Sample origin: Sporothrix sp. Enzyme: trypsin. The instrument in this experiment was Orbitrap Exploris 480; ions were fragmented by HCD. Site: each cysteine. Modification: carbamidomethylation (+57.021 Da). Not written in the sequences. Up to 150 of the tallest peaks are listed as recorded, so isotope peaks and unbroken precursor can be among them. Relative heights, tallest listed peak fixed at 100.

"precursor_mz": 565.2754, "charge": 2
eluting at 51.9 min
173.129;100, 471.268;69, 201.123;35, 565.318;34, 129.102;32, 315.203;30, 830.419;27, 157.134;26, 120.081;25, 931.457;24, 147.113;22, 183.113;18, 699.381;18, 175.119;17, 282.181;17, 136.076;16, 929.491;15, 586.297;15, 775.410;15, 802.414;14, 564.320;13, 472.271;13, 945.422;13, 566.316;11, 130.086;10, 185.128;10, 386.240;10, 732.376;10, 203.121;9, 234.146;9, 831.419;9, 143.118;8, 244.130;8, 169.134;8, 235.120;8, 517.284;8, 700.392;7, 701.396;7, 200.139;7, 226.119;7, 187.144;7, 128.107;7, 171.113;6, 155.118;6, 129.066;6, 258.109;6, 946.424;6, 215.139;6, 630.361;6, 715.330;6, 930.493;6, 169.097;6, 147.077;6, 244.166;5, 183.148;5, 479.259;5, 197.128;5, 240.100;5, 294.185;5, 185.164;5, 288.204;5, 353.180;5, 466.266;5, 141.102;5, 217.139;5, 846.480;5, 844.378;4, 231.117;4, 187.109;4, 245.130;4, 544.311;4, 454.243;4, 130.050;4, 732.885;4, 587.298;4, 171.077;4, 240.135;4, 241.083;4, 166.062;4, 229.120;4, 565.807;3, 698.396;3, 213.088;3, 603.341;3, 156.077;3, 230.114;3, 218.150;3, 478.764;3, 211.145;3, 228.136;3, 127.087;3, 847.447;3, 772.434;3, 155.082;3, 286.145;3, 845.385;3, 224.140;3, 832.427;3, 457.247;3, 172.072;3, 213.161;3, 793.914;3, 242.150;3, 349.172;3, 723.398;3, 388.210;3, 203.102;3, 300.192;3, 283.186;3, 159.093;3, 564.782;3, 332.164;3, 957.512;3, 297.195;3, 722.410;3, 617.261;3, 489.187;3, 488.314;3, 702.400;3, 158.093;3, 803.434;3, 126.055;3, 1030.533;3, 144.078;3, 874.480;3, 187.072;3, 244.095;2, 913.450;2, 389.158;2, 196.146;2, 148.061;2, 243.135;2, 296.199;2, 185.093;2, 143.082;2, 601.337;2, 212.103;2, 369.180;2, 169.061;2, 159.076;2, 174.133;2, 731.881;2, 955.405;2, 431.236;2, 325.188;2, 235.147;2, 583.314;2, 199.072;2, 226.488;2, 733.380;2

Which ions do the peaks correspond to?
{"129.10": "y1-H2O+", "157.13": "a2+", "120.08": "Imm-F", "147.11": "y1+", "136.08": "Imm-Y", "586.30": "y4+", "945.42": "y7+", "130.09": "y1-NH3+", "185.13": "b2+", "946.42": "y7+ M+1", "715.33": "y5+", "294.19": "y2+", "844.38": "y6+", "587.30": "y4+ M+1", "845.39": "y6+ M+1", "457.25": "y3+"}

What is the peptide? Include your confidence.
- ALTEEEYFK, 99%

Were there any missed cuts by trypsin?
None.

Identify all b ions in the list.
b2.